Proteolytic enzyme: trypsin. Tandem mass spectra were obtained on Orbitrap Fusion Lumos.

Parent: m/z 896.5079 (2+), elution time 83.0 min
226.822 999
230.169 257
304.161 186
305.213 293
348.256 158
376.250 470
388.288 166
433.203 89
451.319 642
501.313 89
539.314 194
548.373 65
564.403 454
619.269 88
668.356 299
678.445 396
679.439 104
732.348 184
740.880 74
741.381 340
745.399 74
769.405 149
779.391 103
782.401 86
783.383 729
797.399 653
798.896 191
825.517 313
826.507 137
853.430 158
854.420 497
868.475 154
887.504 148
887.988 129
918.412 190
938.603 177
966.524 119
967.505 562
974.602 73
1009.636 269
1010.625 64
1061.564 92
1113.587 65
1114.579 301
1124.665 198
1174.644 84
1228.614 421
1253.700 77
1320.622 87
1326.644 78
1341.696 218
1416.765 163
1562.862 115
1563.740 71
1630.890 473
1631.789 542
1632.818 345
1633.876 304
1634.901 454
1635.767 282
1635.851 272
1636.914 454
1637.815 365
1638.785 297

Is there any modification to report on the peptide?
Yes, the peptide is modified: a TMTpro tag on the N-terminus, deamidation on N4 and a TMTpro tag on K10.

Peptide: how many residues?
10 residues.

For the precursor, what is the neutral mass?
1791.001 Da, obtained as 2 × (m/z − 1.00728).

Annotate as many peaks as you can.
305.213 (tag ion) | 348.256 (a1) | 376.250 (b1) | 451.319 (y1) | 539.314 (b2) | 564.403 (y2) | 668.356 (b3) | 678.445 (y3) | 783.383 (b4) | 825.517 (y4) | 854.420 (b5) | 887.504 (parent-H2O²⁺) | 887.988 (parent-NH3²⁺) | 938.603 (y5) | 967.505 (b6) | 1009.636 (y6) | 1114.579 (b7) | 1124.665 (y7) | 1228.614 (b8) | 1253.700 (y8) | 1341.696 (b9) | 1416.765 (y9)

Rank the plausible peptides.
[TMTpro]-AYEN[Deamidated]ALFNLK[TMTpro], 99%